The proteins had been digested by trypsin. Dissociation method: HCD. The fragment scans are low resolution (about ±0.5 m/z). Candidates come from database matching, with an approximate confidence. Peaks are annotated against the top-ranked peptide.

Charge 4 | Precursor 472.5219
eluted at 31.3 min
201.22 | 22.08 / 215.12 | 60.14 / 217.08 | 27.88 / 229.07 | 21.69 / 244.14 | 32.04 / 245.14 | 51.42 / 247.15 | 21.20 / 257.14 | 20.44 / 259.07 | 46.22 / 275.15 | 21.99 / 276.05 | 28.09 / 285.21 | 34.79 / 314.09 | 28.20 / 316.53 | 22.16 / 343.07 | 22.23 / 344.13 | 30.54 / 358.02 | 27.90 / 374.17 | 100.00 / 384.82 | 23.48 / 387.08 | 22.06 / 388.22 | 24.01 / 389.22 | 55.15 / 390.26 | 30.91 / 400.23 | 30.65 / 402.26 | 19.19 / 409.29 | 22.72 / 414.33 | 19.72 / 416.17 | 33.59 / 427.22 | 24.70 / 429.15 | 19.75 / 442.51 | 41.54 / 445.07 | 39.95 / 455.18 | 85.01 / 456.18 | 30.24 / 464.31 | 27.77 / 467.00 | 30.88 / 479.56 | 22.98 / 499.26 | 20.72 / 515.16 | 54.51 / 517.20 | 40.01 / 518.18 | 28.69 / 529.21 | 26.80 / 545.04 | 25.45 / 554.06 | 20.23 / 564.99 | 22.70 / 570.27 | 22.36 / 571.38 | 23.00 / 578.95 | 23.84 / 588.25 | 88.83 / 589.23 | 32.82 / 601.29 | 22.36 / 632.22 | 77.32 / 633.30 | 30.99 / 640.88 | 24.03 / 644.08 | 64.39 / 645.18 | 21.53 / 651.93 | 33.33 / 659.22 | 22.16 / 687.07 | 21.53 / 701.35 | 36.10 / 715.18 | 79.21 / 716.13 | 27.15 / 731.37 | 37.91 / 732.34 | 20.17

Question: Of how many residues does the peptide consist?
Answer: The peptide is 16 residues long.

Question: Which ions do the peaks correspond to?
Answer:
b3	374.17
y11++ or b11++	644.08
y3	389.22
b2	245.14
y2	276.05
a2	217.08
b9++	529.21
b5 or y5	601.29

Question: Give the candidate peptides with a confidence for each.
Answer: LMEKVIDLDTQVLITR
Match confidence: 99%

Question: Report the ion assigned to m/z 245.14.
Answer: The ion at m/z 245.14 is b2, corresponding to the first 2 residues (LM), charge 1+.

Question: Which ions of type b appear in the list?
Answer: b2, b3 and b9.

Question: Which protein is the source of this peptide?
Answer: Uncharacterized protein (P5633_21955, A0AC62A3N9), residues 21 to 36; the same sequence is also encoded elsewhere (other genes: 1).

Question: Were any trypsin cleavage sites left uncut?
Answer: The number of missed sites is 1: after K4.